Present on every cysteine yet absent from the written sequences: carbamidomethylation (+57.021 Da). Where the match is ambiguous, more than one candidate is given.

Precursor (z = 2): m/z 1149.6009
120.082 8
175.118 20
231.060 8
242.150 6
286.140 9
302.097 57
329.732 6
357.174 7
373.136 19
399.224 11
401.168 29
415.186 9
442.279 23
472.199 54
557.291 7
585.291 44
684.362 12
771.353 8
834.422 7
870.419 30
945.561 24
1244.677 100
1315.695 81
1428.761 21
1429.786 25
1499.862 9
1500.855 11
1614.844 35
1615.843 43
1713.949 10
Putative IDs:
1. DDAVALVDAIAPSDFVLGSPIGR (confidence 99%)
PTMs: none
Chemical formula: C102H164N26O34
Calculated monoisotopic mass: 2297.1903 Da
Precursor error: -1.3 ppm
Bond coverage: 12 of 22
Source protein: Peroxisomal acyl-coenzyme A oxidase 3 (Acox3, Q63448)
Observed mass: 2297.187 Da
Annotation: 175.118 -> y_1 | 442.279 -> y_4 | 945.561 -> y_9 | 1244.677 -> y_12 | 1315.695 -> y_13 | 1428.761 -> y_14 | 1614.844 -> y_16 | 1713.949 -> y_17 | 231.060 -> b_2 | 302.097 -> b_3 | 401.168 -> b_4 | 472.199 -> b_5 | 585.291 -> b_6 | 684.362 -> b_7 | 870.419 -> b_9 | 557.291 -> a_6 | 242.150 -> internal AVA | 286.140 -> internal DAV | 357.174 -> internal DAVA | 399.224 -> internal ALVD | 120.082 -> immonium F | 1615.843 -> y_16 iso1

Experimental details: This sample is of Rattus norvegicus origin. Proteolytic enzyme: trypsin. Tandem mass spectra were obtained on Q Exactive.